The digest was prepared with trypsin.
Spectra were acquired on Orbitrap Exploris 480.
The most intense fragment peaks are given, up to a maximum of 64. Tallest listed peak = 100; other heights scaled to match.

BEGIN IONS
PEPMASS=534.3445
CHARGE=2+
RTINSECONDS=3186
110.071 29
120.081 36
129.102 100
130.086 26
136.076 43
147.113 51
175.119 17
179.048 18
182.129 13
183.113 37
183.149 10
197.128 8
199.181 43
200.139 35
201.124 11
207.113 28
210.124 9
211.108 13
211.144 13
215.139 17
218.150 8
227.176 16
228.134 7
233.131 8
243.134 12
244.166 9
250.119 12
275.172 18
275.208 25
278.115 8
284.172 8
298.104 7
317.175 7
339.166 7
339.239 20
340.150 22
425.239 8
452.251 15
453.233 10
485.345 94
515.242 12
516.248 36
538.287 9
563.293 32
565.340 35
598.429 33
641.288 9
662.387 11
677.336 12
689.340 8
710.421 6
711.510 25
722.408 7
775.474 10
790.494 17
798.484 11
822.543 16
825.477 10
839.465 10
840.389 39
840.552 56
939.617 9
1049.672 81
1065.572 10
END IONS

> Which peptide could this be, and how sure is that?
QVELLPIKK
Reliability: near certain

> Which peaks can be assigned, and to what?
[(147.113, "y1"), (275.208, "y2"), (485.345, "y4"), (598.429, "y5"), (711.510, "y6"), (840.552, "y7"), (939.617, "y8"), (228.134, "b2"), (129.102, "y1-H2O"), (130.086, "y1-NH3"), (822.543, "y7-H2O"), (210.124, "b2-H2O"), (211.108, "b2-NH3"), (339.166, "b3-H2O"), (340.150, "b3-NH3"), (452.251, "b4-H2O"), (453.233, "b4-NH3"), (662.387, "b6-H2O"), (775.474, "b7-H2O"), (200.139, "a2"), (339.239, "internal-PIK")]

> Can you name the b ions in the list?
b2.

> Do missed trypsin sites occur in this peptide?
No cut occurred after K8, so the count is 1.

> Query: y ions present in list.
y1, y2, y4, y5, y6, y7 and y8.